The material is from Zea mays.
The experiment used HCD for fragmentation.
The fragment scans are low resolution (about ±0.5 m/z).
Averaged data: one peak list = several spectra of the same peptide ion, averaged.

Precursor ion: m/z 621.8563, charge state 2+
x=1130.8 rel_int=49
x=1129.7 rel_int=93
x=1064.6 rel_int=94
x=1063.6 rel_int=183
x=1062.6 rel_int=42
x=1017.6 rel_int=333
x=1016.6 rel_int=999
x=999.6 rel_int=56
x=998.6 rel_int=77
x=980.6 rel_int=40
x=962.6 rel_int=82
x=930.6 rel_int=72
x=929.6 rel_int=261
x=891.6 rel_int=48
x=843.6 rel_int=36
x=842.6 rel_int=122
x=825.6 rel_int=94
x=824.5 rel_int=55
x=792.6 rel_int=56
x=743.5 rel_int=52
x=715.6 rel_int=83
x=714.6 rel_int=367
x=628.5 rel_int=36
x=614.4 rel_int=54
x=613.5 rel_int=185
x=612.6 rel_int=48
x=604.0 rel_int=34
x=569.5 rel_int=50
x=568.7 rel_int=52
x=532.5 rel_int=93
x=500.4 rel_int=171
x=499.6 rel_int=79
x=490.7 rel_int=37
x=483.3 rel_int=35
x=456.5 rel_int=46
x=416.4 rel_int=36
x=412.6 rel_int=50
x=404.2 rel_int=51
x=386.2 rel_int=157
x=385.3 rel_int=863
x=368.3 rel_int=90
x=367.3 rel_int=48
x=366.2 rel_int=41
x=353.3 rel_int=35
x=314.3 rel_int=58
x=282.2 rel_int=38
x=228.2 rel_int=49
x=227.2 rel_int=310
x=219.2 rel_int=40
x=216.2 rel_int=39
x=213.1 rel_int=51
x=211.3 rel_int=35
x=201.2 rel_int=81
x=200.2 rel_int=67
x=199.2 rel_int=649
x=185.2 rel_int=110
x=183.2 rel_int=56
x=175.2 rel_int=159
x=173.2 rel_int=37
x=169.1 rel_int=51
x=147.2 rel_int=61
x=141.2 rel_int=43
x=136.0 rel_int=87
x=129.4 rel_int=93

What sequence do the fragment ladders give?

Precursor m/z = 621.8563, charge = 2+, neutral mass = 1241.698 Da.

The y ions, taken from the C-terminus, build up from water plus a proton (19.018):
y1 175.2: +156.2 = R
y3 385.3: +210.1 = a mass that would fit L/I + P
y4 500.4: +115.1 = D
y5 613.5: +113.1 = L/I
y6 714.6: +101.1 = T
y7 842.6: +128.0 = K/Q
y8 929.6: +87.0 = S
y9 1016.6: +87.0 = S
y10 1129.7: +113.1 = L/I
Delta (MH+ - last y): 113.0 = L/I

Reading from the N-terminal end, the b series starts at a proton (1.007):
b2 227.2: +226.2 = a mass that would fit E + P, or L/I + L/I
b3 314.3: +87.1 = S
b(n) 743.5: +429.2 = an unread stretch

Together the steps give LLSS(K/Q)TLD(210.1 Da)R, with each open stretch written as its mass. L = Leu or Ile.

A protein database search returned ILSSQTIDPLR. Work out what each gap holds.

PL weighs 210.137, for the gap of 210.1.
Calculated mass 1241.698 Da; observed 1241.698 Da.

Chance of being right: 99%
Peak annotations: y1 175.2 | y3 385.3 | y4 500.4 | y5 613.5 | y6 714.6 | y7 842.6 | y8 929.6 | y9 1016.6 | y10 1129.7 | b2 227.2 | b3 314.3 | b7 743.5 | y3-18 367.3 | y3-17 368.3 | y4-17 483.3 | y7-18 824.5 | y7-17 825.6 | y9-18 998.6 | a2 199.2 | y3+i 386.2 | y5+i 614.4 | y6+i 715.6 | y7+i 843.6 | y8+i 930.6 | y9+i 1017.6 | y10+i 1130.8